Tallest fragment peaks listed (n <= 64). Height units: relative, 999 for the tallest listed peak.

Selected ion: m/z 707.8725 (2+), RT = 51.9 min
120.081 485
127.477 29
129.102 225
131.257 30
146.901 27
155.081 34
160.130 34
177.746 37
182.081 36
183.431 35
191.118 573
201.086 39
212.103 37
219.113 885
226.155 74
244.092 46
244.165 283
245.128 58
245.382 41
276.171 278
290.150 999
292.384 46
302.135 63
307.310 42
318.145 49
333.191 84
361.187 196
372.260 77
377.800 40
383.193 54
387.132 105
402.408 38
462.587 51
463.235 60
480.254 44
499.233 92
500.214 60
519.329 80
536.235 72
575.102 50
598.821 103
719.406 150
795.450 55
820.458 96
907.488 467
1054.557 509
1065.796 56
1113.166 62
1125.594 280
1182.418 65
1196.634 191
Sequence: AFAAFSTAEFKPK (confidence 99%)
Elemental formula: C68H99N15O18; Precursor mass error: +0.8 ppm; Explained intensity: 81%; Bond coverage: 9 of 12; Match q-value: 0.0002; Source protein: Histidine kinase (THSYN_07935, A0A2K8U5M2); Protein positions: 51-63
Marked peaks:
120.081 485 F immonium
127.477 29 unassigned
129.102 225 y1-H2O
131.257 30 unassigned
146.901 27 unassigned
155.081 34 unassigned
160.130 34 unassigned
177.746 37 unassigned
182.081 36 unassigned
183.431 35 unassigned
191.118 573 a2
201.086 39 internal-AE
212.103 37 unassigned
219.113 885 b2
226.155 74 y2-H2O
244.092 46 unassigned
244.165 283 y2
245.128 58 unassigned
245.382 41 unassigned
276.171 278 internal-FK
290.150 999 b3
292.384 46 unassigned
302.135 63 internal-TAE
307.310 42 unassigned
318.145 49 unassigned
333.191 84 a4
361.187 196 b4
372.260 77 y3
377.800 40 unassigned
383.193 54 unassigned
387.132 105 unassigned
402.408 38 unassigned
462.587 51 unassigned
463.235 60 unassigned
480.254 44 unassigned
499.233 92 unassigned
500.214 60 unassigned
519.329 80 y4
536.235 72 unassigned
575.102 50 unassigned
598.821 103 y11^2+
719.406 150 y6
795.450 55 unassigned
820.458 96 y7
907.488 467 y8
1054.557 509 y9
1065.796 56 unassigned
1113.166 62 unassigned
1125.594 280 y10
1182.418 65 unassigned
1196.634 191 y11

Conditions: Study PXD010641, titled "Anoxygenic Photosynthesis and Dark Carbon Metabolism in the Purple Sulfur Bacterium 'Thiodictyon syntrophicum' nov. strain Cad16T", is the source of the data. Species sampled: Candidatus Thiodictyon syntrophicum str. Cad16. Experimental condition: strain: Cad16T; genome: GCA_002813775.1; material: cells from in situ dialysis bag culture; medium: autotrophic Pfennig's medium II; setting: Lake Cadagno chemocline, in situ. Enzyme used for proteolysis: trypsin. The fragmentation method was HCD, and the measurements were made on Q Exactive.